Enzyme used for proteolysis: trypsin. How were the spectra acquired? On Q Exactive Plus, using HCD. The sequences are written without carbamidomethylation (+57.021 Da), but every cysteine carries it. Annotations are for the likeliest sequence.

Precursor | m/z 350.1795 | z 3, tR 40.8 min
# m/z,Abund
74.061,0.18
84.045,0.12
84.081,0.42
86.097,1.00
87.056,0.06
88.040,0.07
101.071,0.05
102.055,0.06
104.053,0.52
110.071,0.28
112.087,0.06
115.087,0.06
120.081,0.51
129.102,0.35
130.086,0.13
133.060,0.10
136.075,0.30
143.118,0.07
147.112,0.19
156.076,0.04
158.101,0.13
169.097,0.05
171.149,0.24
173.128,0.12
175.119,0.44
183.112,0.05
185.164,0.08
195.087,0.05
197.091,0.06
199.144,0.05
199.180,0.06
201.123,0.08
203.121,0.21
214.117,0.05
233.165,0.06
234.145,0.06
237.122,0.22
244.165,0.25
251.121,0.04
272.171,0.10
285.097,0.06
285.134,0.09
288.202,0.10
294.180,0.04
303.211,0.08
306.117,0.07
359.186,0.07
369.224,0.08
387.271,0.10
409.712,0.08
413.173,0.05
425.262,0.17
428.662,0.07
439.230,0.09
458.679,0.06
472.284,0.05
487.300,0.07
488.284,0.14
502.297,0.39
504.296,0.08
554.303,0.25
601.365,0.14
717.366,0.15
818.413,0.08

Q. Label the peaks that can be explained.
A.
m/z 175.119: y1
m/z 288.202: y2
m/z 425.262: y3
m/z 554.303: y4
m/z 717.366: y5
m/z 359.186: y5²⁺
m/z 818.413: y6
m/z 409.712: y6²⁺
m/z 203.121: a2
m/z 74.061: Imm-T
m/z 84.045: Imm-E-H2O
m/z 86.097: Imm-L/I
m/z 102.055: Imm-E
m/z 104.053: Imm-M
m/z 110.071: Imm-H
m/z 112.087: Imm-R-NH3
m/z 136.075: Imm-Y

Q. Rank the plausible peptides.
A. MVTYEHLR
Estimated probability: 99%
Other candidates: n/a

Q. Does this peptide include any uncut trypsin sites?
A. No site was missed.

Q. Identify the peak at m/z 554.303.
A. The ion y4 gives the peak at m/z 554.303; it corresponds to the last 4 residues (EHLR), charge 1+.